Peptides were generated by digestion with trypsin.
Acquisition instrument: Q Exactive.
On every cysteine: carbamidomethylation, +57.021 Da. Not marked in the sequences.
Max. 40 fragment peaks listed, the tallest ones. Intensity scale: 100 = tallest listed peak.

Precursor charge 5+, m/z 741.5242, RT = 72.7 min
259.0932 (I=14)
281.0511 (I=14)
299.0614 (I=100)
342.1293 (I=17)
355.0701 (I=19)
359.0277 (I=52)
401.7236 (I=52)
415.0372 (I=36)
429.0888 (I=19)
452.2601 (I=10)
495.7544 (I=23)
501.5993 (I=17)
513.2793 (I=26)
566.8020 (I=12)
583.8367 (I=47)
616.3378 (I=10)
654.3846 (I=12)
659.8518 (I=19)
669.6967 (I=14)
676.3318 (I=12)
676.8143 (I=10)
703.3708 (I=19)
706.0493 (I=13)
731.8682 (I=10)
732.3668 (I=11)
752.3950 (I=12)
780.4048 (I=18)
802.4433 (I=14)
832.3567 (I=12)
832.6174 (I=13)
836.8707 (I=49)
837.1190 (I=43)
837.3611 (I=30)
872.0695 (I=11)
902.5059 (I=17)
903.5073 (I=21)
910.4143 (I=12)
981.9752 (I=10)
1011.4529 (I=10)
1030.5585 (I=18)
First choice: EETPSEN[+0.9840]GMNNGDHEVASEDGPSSVSKDPAKTTER as its M+1 isotope
Match confidence: less likely
Other contenders: EETPSEN[+0.9840]GMNN[+0.9840]GDHEVASEDGPSSVSKDPAKTTER (less likely); EETPSENGMN[+0.9840]NGDHEVASEDGPSSVSKDPAKTTER as its M+1 isotope (less likely)
Neutral mass: 3702.585 Da (M+1 peak)
Peaks accounted for (first sequence):
259.0932 (I=14) b2
281.0511 (I=14) ?
299.0614 (I=100) ?
342.1293 (I=17) b3-H2O
355.0701 (I=19) ?
359.0277 (I=52) ?
401.7236 (I=52) y7++
415.0372 (I=36) ?
429.0888 (I=19) ?
452.2601 (I=10) ?
495.7544 (I=23) ?
501.5993 (I=17) y14+++
513.2793 (I=26) ?
566.8020 (I=12) y10++
583.8367 (I=47) ?
616.3378 (I=10) y11++
654.3846 (I=12) ?
659.8518 (I=19) y12++
669.6967 (I=14) ?
676.3318 (I=12) ?
676.8143 (I=10) ?
703.3708 (I=19) y13++
706.0493 (I=13) ?
731.8682 (I=10) ?
732.3668 (I=11) ?
752.3950 (I=12) ?
780.4048 (I=18) y15++
802.4433 (I=14) y7
832.3567 (I=12) ?
832.6174 (I=13) ?
836.8707 (I=49) ?
837.1190 (I=43) ?
837.3611 (I=30) ?
872.0695 (I=11) ?
902.5059 (I=17) ?
903.5073 (I=21) ?
910.4143 (I=12) ?
981.9752 (I=10) ?
1011.4529 (I=10) ?
1030.5585 (I=18) ?